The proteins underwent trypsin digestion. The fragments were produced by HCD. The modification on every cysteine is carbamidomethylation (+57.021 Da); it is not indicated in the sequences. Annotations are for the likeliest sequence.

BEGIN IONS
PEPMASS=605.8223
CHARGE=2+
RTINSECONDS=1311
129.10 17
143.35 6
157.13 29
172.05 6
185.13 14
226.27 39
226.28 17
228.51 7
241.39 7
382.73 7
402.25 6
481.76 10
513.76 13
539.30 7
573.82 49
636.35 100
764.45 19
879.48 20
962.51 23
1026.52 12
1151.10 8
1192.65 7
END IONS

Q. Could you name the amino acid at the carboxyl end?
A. Arginine, symbol R.

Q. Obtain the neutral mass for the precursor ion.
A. (m/z − 1.00728) × 2 = 1209.630 Da.

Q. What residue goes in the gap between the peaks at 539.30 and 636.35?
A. The spacing of 97.05 matches proline (P), whose residue mass is 97.05.

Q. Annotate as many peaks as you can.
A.
ion	m/z
y3 +NIR	402.25
y4 +H	539.30
y5 +P	636.35
y6 +K	764.45
y6^2	382.73
y7 +D	879.48
y8 +M[Oxidation]	1026.52
y8^2	513.76
b2 +AL	185.13
y8-CH4SO	962.51
y8-CH4SO^2	481.76
a2	157.13
precursor-CH4SO^2	573.82

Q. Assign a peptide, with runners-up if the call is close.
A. ALM[Oxidation]DKPHNIR [firm]

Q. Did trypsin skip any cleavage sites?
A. No, none.